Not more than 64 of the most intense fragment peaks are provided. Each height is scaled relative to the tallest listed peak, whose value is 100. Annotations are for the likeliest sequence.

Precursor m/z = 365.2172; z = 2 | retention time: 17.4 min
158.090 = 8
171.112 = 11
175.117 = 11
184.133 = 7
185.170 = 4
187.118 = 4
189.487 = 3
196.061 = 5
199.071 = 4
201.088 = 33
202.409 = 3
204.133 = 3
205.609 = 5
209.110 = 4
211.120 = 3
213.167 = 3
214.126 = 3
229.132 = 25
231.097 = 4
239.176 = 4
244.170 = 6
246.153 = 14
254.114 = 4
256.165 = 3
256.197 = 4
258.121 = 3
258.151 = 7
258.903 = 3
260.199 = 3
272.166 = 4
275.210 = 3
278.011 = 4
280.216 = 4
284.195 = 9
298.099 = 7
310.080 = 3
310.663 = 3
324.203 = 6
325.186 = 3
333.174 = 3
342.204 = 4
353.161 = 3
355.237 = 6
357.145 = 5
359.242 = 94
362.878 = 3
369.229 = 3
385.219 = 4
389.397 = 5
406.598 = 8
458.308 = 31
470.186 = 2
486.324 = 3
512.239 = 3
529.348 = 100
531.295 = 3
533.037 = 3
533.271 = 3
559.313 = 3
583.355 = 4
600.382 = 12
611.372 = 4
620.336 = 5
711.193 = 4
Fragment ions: 175.117 = y(1)+ +R, 246.153 = y(2)+ +A, 359.242 = y(3)+ +L, 458.308 = y(4)+ +V, 529.348 = y(5)+ +A, 600.382 = y(6)+ +A, 201.088 = b(2)+ +EA, 158.090 = y(1)-NH3+, 229.132 = y(2)-NH3+, 583.355 = y(6)-NH3+, 254.114 = b(3)-H2O+, 171.112 = internal AV, 284.195 = internal AVL, 355.237 = internal AAVL
Best match: EAAVLAR
Chance of being right: 0.99
Mods: none | Error: +2.4 ppm | Bond coverage: 6 of 6 | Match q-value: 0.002 | Cleavage: one end was not made by the enzyme | Order not shown by the fragments: none

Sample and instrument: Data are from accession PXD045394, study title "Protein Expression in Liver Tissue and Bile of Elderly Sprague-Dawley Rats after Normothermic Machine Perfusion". The sample was taken from Rattus norvegicus. Experimental condition: strain: Sprague-Dawley; material: liver tissue. Proteins were digested with trypsin. The measurements were made on impact II.